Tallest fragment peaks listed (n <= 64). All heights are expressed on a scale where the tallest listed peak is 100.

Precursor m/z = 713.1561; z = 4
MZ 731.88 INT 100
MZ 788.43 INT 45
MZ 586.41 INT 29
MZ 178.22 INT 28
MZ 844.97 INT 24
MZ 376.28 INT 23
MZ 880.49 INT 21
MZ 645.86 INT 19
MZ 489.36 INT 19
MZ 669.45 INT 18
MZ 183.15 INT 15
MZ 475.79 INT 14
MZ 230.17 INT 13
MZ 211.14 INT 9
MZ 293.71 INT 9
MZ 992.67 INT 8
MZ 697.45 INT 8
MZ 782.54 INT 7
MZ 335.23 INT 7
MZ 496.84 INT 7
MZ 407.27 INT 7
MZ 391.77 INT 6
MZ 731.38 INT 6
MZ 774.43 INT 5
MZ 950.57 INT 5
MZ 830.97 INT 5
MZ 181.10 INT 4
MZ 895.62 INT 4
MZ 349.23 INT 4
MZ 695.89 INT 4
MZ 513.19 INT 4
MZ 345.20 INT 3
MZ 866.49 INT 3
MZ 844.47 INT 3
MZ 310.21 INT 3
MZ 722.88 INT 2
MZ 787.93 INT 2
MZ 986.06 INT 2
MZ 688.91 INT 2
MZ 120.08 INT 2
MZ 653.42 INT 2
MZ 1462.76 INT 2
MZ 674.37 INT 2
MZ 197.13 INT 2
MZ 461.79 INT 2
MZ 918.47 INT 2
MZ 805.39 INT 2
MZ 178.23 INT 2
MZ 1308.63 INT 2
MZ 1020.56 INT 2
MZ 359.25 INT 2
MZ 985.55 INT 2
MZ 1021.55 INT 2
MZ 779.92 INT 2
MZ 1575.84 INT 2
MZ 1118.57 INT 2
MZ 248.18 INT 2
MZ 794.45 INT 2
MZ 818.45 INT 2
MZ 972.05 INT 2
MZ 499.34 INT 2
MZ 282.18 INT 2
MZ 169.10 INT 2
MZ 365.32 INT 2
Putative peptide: (+229.16)-DFTK(+229.16)PQDGDIIAPLIT(+79.97)PLK(+229.16), probability 0.99
Mods: a TMT 6/10/11-plex tag on the N-terminus, a TMT 6/10/11-plex tag on K4, phosphorylation on T16 and a TMT 6/10/11-plex tag on K19
Chemical formula: C120[13C]12H217N25[15N]3O38P
Protein's organism: Mus musculus
Observed mass: 2848.595 Da
Assigned peaks: 731.88 b9 2+, 788.43 b10 2+, 586.41 y3, 844.97 b11 2+, 376.28 y1, 880.49 b12 2+, 645.86 b7 2+, 489.36 y2, 669.45 y4-H3PO4, 183.15 internal PL-CO, 475.79 b4 2+, 230.17 intact tag, 211.14 internal PL, 293.71 y3 2+, 992.67 y7-H3PO4, 782.54 y5-H3PO4, 335.23 y4-H3PO4 2+, 496.84 y7-H3PO4 2+, 391.77 y5-H3PO4 2+, 950.57 b4, 895.62 y6-H3PO4, 513.19 internal PQDGD, 345.20 b1, 722.88 b9-H2O 2+, 986.06 b14 2+ isotope, 120.08 Imm-F, 1462.76 b9, 674.37 b8 2+, 359.25 y1-NH3, 985.55 b14 2+, 1575.84 b10, 282.18 internal IAP, 169.10 internal AP

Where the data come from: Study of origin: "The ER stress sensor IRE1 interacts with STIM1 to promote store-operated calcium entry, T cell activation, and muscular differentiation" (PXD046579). Taxonomy: Mus musculus. Sample details: strain: mouse embryonic fibroblasts; material: cells; medium: 25 mM glucose medium; extract: Fe-NTA phosphopeptide enrichment; mixed genotypes: IRE1 knockout and IRE1 knockout with IRE1-HA re-expression. The enzyme used for digestion was trypsin. Precursors were fragmented using HCD; instrument: Orbitrap Fusion Lumos.